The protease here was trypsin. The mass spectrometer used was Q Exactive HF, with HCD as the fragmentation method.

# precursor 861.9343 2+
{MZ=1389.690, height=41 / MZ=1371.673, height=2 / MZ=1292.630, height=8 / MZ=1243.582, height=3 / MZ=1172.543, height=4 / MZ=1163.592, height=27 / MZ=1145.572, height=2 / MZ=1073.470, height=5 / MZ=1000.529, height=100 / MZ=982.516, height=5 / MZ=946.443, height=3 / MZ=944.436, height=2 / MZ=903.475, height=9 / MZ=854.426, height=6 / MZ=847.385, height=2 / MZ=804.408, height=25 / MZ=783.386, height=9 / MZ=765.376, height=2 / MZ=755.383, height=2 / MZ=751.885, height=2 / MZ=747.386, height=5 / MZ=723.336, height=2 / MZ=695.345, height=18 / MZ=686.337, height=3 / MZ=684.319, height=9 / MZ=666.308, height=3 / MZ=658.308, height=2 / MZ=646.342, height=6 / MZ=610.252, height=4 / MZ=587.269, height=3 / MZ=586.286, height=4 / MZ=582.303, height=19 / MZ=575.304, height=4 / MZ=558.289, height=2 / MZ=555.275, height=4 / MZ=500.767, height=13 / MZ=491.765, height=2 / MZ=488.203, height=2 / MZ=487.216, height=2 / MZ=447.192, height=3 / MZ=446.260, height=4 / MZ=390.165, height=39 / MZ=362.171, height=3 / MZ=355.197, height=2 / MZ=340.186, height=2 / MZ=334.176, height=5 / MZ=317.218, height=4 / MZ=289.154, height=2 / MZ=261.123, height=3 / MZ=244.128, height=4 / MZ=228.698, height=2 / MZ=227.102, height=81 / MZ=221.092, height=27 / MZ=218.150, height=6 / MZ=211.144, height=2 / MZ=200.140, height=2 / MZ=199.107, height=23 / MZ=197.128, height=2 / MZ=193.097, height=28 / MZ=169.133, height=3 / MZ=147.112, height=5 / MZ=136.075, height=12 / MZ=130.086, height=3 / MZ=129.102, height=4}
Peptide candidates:
* GYIPEYPVGTAEEVAK [99%]
PTMs: none
Formula: C79H119N17O26
Precursor mass error: +1.6 ppm
Explained intensity: 88%
Bond coverage: 14 of 15
Precursor neutral mass: 1721.854 Da
Residues whose order the peaks leave open: G1-Y2
What each peak is: 129.102 = y1-H2O | 130.086 = y1-NH3 | 136.075 = Imm-Y | 147.112 = y1 | 169.133 = int. PV-CO | 193.097 = a2 | 197.128 = int. PV | 199.107 = int. PE-CO | 200.140 = y2-H2O | 211.144 = int. IP | 218.150 = y2 | 221.092 = b2 | 227.102 = int. PE | 261.123 = int. YP | 317.218 = y3 | 334.176 = b3 | 340.186 = int. IPE | 355.197 = int. PVGT | 390.165 = int. PEY | 446.260 = y4 | 487.216 = int. PEYP | 491.765 = y10-H2O(2+) | 500.767 = y10(2+) | 555.275 = int. PVGTAE | 575.304 = y5 | 582.303 = y11(2+) | 586.286 = int. PEYPV | 646.342 = y6 | 686.337 = y13-H2O(2+) | 695.345 = y13(2+) | 723.336 = b6 | 747.386 = y7 | 751.885 = y14(2+) | 804.408 = y8 | 903.475 = y9 | 982.516 = y10-H2O | 1000.529 = y10 | 1145.572 = y11-H2O | 1163.592 = y11 | 1292.630 = y12 | 1371.673 = y13-H2O | 1389.690 = y13